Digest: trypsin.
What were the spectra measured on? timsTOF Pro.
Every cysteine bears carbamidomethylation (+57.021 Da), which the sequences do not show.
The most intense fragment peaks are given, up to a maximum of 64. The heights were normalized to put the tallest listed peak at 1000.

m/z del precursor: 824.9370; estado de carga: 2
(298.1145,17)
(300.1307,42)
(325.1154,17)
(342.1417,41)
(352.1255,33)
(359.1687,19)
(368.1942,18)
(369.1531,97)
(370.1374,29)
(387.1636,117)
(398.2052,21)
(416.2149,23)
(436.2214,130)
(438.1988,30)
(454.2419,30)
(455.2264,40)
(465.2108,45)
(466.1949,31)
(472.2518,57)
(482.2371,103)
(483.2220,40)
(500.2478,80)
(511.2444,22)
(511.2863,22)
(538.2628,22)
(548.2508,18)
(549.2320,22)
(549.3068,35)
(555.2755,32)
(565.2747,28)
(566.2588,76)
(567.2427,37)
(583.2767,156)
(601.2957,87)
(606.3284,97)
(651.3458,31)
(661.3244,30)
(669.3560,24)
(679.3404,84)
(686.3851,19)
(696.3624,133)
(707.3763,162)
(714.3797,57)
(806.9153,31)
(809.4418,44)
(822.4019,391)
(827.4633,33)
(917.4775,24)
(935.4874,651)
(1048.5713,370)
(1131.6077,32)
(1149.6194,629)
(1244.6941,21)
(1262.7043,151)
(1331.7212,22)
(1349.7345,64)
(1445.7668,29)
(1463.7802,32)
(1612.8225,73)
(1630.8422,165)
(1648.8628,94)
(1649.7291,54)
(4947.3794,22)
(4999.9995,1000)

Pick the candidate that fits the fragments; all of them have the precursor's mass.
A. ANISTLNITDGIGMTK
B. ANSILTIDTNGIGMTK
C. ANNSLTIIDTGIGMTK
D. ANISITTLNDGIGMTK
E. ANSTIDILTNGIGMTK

C fits best. Matched b and y ions stand at 8 for A, 4 for B, 17 for C, 4 for D and 4 for E.

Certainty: confident, 99%
Labelled peaks: b3 at 300.1307 | a4 at 359.1687 | b4-H2O at 369.1531 | b4-NH3 at 370.1374 | b4 at 387.1636 | int NSLT at 416.2149 | y4 at 436.2214 | a5 at 472.2518 | b5-H2O at 482.2371 | b5-NH3 at 483.2220 | b5 at 500.2478 | y5 at 549.3068 | b6 at 601.2957 | y6 at 606.3284 | a7 at 686.3851 | b7-H2O at 696.3624 | y7 at 707.3763 | b7 at 714.3797 | y8 at 822.4019 | b8 at 827.4633 | y9-H2O at 917.4775 | y9 at 935.4874 | y10 at 1048.5713 | y11-H2O at 1131.6077 | y11 at 1149.6194 | y12-H2O at 1244.6941 | y12 at 1262.7043 | y13-H2O at 1331.7212 | y13 at 1349.7345 | y14-H2O at 1445.7668 | y14 at 1463.7802 | parent at 1648.8628